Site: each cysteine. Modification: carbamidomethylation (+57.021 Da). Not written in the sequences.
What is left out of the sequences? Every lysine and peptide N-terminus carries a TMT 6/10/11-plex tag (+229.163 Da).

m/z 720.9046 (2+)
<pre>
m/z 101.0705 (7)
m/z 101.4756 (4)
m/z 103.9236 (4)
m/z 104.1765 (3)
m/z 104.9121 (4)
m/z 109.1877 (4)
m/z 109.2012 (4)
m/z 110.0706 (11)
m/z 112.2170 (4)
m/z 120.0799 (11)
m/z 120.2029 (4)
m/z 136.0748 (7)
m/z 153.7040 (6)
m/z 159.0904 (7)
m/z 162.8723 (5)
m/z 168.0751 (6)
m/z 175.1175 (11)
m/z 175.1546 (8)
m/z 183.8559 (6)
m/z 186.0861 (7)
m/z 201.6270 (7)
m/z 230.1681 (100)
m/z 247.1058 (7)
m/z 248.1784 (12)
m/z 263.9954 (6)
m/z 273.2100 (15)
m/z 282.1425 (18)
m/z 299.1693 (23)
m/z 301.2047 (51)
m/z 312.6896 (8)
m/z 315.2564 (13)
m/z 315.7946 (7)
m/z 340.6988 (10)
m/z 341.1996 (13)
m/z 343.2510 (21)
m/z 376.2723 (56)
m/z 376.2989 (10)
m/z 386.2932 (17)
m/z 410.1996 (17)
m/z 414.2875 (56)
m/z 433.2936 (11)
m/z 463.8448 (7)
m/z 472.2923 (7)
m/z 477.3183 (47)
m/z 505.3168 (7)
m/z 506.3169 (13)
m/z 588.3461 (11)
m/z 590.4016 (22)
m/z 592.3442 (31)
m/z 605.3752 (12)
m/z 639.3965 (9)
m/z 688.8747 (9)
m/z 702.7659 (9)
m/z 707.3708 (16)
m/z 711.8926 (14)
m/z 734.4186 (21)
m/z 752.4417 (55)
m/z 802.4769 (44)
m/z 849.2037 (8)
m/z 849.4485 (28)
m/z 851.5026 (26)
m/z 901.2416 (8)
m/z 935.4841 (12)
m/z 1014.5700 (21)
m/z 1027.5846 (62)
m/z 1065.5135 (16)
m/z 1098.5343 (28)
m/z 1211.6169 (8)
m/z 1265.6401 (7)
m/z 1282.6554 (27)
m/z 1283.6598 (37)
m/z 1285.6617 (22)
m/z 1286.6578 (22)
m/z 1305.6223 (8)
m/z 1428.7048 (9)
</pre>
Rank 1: LYLDDSEK
Conf.: very high, 99%
Could also be: n/a
PTMs: only the fixed ones; Molecular formula: C59[13C]8H107N11[15N]2O21; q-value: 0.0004
Assignments: 136.0748 is Imm-Y, 230.1681 is cleaved tag, 315.2564 is a1, 343.2510 is b1, 376.2723 is y1, 505.3168 is y2, 506.3169 is b2, 592.3442 is y3, 707.3708 is y4, 711.8926 is precursor-H2O(2+), 734.4186 is b4, 849.4485 is b5, 935.4841 is y6, 1065.5135 is b7, 1098.5343 is y7

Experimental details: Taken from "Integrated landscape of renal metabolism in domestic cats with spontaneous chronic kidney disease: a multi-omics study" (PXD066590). Sample organism: Felis catus. Experimental condition: material: kidney cortex. Proteolysis was carried out with trypsin. The instrument in this experiment was Orbitrap Fusion Lumos.